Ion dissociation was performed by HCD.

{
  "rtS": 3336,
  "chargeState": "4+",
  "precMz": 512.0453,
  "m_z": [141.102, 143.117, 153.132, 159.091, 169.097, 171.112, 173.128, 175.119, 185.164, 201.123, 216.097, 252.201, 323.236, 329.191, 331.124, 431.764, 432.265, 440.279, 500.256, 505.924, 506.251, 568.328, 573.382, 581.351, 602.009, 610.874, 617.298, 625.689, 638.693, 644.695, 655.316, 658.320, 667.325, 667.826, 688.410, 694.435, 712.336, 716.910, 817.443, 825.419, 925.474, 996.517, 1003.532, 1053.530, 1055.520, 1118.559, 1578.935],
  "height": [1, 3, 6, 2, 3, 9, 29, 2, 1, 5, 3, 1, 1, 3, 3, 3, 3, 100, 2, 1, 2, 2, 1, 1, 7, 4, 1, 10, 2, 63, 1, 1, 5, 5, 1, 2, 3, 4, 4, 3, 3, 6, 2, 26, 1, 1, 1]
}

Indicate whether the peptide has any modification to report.
No, none.

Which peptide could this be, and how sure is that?
IGATNRPDIIDPAILRPGR, 0.98

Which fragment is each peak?
- int PA-CO, 141.102
- a2, 143.117
- int PA, 169.097
- b2, 171.112
- y1, 175.119
- int TN, 216.097
- y3, 329.191
- y8-NH3++, 431.764
- y8-NH3++ isotope, 432.265
- y8++, 440.279
- y15+++, 568.328
- y5-NH3, 581.351
- y16+++, 602.009
- y11++, 610.874
- y17+++, 625.689
- y18+++, 644.695
- y6-NH3, 694.435
- y13++, 716.910
- b8, 825.419

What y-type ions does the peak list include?
y1, y3, y8, y11, y13, y15, y16, y17 and y18.

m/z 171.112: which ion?
That's b2 at m/z 171.112, in other words the first 2 residues (IG), charge 1+.

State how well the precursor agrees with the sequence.
The calculated m/z equals 512.0458; accordingly, the error equals -1.0 ppm.